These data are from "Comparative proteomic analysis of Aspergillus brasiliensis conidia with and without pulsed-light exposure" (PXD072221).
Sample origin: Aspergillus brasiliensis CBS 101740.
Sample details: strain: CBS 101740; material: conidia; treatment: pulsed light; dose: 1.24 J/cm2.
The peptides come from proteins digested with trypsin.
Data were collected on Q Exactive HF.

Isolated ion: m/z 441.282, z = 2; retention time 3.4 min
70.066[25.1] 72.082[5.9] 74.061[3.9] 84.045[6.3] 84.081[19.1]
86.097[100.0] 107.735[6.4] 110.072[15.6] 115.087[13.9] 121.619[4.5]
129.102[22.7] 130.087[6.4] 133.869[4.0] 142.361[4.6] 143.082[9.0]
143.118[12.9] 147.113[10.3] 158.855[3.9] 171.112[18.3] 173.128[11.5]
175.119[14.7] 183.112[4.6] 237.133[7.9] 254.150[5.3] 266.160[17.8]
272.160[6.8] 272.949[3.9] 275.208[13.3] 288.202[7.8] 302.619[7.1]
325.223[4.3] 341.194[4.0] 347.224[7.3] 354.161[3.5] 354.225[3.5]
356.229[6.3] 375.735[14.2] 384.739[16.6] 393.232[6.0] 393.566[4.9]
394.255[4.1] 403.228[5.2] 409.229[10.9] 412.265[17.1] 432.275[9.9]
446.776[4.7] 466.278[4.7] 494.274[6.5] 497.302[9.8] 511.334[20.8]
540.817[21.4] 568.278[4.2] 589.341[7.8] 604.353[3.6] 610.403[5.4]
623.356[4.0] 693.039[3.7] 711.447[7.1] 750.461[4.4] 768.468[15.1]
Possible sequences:
#1 LGTVVHKK | 0.99
Molecular formula: C40H72N12O10
Theoretical neutral mass: 880.5494 Da
Intensity explained: 63%
Backbone bonds with an ion: 7 of 7
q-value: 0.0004
Source protein: 60S ribosomal protein L7A (ASPBRDRAFT_73682, A0A1L9UNP3)
Taxon: Aspergillus brasiliensis
Precursor neutral mass: 880.549 Da
Fragment ions: [(72.082, "immonium V"), (74.061, "immonium T"), (84.081, "immonium K-NH3"), (86.097, "immonium L/I"), (110.072, "immonium H"), (129.102, "y1-H2O"), (130.087, "y1-NH3"), (143.118, "a2"), (147.113, "y1"), (171.112, "b2"), (237.133, "int. VH"), (254.150, "b3-H2O"), (266.160, "int. HK"), (272.160, "b3"), (275.208, "y2"), (347.224, "y6-H2O^2"), (356.229, "y6^2"), (375.735, "y7-H2O^2"), (384.739, "y7^2"), (394.255, "y3-H2O"), (412.265, "y3"), (432.275, "parent-H2O^2"), (511.334, "y4"), (589.341, "b6-H2O"), (610.403, "y5"), (711.447, "y6"), (750.461, "y7-H2O"), (768.468, "y7")]